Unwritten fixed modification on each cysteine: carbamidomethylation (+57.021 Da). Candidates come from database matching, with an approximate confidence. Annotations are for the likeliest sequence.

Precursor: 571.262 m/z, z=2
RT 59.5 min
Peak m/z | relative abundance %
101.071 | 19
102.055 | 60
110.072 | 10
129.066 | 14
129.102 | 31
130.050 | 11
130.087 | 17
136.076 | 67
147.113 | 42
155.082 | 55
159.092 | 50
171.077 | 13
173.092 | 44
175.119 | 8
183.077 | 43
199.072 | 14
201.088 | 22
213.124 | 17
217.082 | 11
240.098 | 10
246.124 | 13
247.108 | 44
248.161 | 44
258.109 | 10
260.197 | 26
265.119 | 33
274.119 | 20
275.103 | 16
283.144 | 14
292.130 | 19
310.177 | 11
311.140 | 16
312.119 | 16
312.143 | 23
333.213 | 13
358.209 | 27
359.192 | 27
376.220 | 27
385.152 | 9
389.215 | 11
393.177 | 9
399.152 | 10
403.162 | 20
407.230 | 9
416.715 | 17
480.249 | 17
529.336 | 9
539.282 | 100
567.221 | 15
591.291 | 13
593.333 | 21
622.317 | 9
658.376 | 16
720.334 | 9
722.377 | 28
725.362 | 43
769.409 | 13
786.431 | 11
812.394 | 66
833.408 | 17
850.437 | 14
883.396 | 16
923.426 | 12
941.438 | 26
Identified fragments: immonium Q at 101.07 | a1 at 102.06 | y1-H2O at 129.10 | y1-NH3 at 130.09 | immonium Y at 136.08 | y1 at 147.11 | immonium W at 159.09 | a2 at 173.09 | b2-H2O at 183.08 | internal ES-H2O at 199.07 | b2 at 201.09 | internal ES at 217.08 | internal SW-CO at 246.12 | y2 at 248.16 | internal SW at 274.12 | internal YQ at 292.13 | b3-H2O at 312.12 | y3-H2O at 358.21 | y3-NH3 at 359.19 | y3 at 376.22 | internal ESW-H2O at 385.15 | internal YQT at 393.18 | b4-H2O at 399.15 | internal ESW at 403.16 | y4 at 539.28 | y5 at 725.36 | y6 at 812.39 | y7-H2O at 923.43 | y7 at 941.44
Peptide call: EAESWYQTK
Conf.: very strong
Chemical formula: C51H72N12O18; Explained intensity: 61%; Cleavages seen: 7 of 8; Measured neutral mass: 1140.509 Da

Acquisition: Organism: Homo sapiens. Method used for fragmentation: HCD.